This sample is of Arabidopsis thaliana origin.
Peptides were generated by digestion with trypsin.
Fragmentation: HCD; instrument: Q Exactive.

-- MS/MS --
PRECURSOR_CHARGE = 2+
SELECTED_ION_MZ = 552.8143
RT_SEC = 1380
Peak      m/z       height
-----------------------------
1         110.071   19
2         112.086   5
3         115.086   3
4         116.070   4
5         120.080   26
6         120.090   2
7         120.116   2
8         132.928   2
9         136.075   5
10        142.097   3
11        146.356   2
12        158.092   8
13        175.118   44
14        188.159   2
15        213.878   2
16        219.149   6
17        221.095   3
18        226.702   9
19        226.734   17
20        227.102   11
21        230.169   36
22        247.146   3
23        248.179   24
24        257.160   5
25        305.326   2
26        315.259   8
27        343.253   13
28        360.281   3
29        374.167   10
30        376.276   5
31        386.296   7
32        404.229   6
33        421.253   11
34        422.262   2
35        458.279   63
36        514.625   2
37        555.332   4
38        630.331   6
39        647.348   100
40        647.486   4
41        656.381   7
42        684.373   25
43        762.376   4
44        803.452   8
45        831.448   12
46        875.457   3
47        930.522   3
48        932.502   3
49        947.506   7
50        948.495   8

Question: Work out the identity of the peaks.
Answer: 112.086: immonium R-NH3 | 120.080: immonium F | 158.092: y1-NH3 | 175.118: y1 | 219.149: internal FV-CO | 227.102: internal PE | 230.169: tag ion | 247.146: internal FV | 257.160: y2-NH3 | 315.259: a1 | 343.253: b1 | 374.167: internal PEF | 404.229: y3-NH3 | 421.253: y3 | 422.262: y3 isotope | 458.279: b2 | 555.332: b3 | 647.348: y5 | 656.381: a4 | 684.373: b4 | 762.376: y6 | 803.452: a5 | 831.448: b5

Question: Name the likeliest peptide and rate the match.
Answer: (+229.16)-LDPEFVR
Probability correct: 99%
Alternative assignments: n/a

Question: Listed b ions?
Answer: b1, b2, b3, b4 and b5.

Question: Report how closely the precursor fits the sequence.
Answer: Error -3.4 ppm vs. calculated m/z 552.8162.

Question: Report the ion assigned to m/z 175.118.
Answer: m/z 175.118 is y1: the last residue (R), charge 1+.

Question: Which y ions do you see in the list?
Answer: y1, y3, y5 and y6.